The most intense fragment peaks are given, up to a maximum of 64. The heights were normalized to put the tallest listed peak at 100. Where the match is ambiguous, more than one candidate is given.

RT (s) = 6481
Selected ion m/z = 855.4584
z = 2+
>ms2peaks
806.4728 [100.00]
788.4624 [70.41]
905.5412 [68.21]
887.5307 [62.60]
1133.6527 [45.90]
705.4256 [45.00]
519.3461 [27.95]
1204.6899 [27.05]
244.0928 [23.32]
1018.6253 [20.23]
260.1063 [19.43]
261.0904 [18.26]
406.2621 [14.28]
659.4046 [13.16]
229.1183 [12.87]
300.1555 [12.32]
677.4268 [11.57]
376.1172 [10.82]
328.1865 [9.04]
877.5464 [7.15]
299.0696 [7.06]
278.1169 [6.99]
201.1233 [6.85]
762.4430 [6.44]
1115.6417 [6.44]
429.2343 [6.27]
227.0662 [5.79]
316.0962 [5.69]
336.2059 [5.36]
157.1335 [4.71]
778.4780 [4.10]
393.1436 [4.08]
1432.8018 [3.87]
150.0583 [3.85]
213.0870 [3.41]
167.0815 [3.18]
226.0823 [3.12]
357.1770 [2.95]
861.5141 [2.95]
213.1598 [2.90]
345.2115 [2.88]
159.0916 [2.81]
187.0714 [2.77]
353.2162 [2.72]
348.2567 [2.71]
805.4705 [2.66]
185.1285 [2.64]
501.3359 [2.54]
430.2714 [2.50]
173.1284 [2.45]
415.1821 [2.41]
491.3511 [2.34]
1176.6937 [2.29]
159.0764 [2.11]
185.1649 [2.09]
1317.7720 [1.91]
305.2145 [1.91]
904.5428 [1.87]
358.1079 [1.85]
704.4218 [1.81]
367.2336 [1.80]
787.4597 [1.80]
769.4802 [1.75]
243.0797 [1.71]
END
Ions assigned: {"806.4728": "b4", "788.4624": "b4-H2O", "905.5412": "b5", "887.5307": "b5-H2O", "1133.6527": "b7", "705.4256": "b3", "519.3461": "b2", "1204.6899": "b8", "244.0928": "internal-DQ", "1018.6253": "b6", "260.1063": "y2-H2O", "261.0904": "y2-NH3", "406.2621": "b1", "229.1183": "internal-LD", "300.1555": "internal-LDA", "677.4268": "a3", "376.1172": "y3-NH3", "328.1865": "internal-VLD", "877.5464": "a5", "278.1169": "y2", "201.1233": "internal-TV", "1115.6417": "b7-H2O", "429.2343": "internal-TVLD", "157.1335": "internal-AI-CO", "778.4780": "a4", "393.1436": "y3", "1432.8018": "b10", "150.0583": "y1", "357.1770": "internal-IDQ", "213.1598": "internal-VL", "159.0916": "immonium W", "187.0714": "internal-DA", "185.1285": "internal-AI", "501.3359": "b2-H2O", "173.1284": "internal-TV-CO", "415.1821": "internal-DAID", "491.3511": "a2", "1176.6937": "a8", "159.0764": "internal-DA-CO", "185.1649": "internal-VL-CO", "1317.7720": "b9", "305.2145": "cleaved tag"}
Candidates:
  [+304.2071]-TLWTVLDAIDQM (99%)
PTMs: a TMTpro tag on the N-terminus
Molecular formula: C71[13C]7H125N15[15N]2O23S
Precursor mass error: -0.5 ppm
Cleavages seen: 11 of 11
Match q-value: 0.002
Protein match: Phosphoglycerate mutase 1 (Pgam1, P25113)
Organism: Rattus norvegicus
Observed mass: 1708.902 Da
Specificity: one end was not made by the enzyme

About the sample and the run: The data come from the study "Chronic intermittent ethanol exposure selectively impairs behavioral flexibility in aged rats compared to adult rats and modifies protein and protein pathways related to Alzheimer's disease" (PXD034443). Sampled organism(s): Rattus norvegicus. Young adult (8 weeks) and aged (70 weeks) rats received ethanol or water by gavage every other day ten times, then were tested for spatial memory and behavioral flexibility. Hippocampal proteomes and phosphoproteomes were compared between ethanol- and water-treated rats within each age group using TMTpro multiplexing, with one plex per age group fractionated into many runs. Recorded for this sample: material: hippocampus; time: aged (70 weeks old at start); tmt mix: ethanol gavage and water gavage rats; fraction: 9. Digestion protease: trypsin. MS/MS acquired on Q Exactive HF.